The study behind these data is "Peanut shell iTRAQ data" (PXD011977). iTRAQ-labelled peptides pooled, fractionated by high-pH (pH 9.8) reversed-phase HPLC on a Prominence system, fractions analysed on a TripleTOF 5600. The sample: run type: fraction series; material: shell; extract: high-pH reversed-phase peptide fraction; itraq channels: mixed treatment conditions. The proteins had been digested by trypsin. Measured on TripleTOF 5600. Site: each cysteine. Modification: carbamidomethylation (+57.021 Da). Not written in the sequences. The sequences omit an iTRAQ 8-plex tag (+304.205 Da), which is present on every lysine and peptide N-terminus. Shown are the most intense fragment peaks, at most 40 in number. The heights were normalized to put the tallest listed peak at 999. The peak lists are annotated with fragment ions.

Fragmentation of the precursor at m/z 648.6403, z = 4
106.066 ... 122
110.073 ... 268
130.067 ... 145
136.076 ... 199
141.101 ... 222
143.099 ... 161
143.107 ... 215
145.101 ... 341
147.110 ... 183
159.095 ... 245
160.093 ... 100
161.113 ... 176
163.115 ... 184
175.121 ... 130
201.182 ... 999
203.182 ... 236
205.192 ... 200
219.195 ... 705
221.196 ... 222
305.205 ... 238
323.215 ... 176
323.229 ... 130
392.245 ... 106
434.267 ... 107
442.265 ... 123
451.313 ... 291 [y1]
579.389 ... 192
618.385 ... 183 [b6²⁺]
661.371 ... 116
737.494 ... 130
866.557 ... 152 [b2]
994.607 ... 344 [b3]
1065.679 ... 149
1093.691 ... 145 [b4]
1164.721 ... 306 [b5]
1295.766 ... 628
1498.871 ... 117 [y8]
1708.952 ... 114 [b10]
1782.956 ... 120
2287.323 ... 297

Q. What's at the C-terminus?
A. Lysine (K)

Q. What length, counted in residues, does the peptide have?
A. Its length is 12 residues.

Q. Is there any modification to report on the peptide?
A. No, none to report.

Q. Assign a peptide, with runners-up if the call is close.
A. KEQVAAWTADKK
Confidence: 99%